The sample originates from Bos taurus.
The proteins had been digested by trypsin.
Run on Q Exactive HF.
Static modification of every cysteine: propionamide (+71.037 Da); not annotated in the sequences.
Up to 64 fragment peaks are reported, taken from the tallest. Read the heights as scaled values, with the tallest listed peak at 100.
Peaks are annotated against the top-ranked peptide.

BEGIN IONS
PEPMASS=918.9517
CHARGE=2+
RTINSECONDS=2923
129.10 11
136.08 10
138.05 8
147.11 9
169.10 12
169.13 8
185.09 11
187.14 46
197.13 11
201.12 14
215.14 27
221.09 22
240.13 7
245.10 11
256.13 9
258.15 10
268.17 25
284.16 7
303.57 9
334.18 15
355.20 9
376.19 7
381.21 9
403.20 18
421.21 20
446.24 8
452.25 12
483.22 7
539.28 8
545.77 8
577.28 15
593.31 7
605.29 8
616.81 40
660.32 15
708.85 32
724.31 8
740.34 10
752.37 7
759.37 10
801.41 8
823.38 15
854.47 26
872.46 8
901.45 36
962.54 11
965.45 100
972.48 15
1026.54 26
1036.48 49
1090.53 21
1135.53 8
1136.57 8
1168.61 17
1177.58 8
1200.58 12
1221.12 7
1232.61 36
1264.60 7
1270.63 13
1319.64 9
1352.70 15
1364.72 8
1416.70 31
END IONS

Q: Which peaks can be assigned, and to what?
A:
y1 147.11
y5 446.24
y6 593.31
y7 740.34
y9 965.45
y9 2+ 483.22
y10 1036.48
y12 1232.61
y12 2+ 616.81
y13 1319.64
y13 2+ 660.32
y14 1416.70
y14 2+ 708.85
y15 2+ 752.37
b2 221.09
b3 334.18
b4 421.21
b6 605.29
b8 801.41
b9 872.46
y1-H2O 129.10
y3-NH3 258.15
y9-CH4SO 901.45
y12-CH4SO 1168.61
y14-CH4SO 1352.70
b4-H2O 403.20
int AP 169.10
int PV-CO 169.13
int SP 185.09
int PV 197.13
int LS 201.12
int PVA 268.17
int SPV 284.16
int GLSP 355.20
int PSPV 381.21
int PSPVA 452.25
immonium Y 136.08

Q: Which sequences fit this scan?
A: YGLSPSPVAPQM[+15.9949]FGNAGK
Estimated confidence: 0.99
Close rivals: nothing close

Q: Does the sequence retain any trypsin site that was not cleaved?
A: None.

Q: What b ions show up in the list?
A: b2, b3, b4, b6, b8 and b9.

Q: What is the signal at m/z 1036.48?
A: Ion: y10. m/z: 1036.48. Corresponds to the last 10 residues (APQMFGNAGK), charge 1+.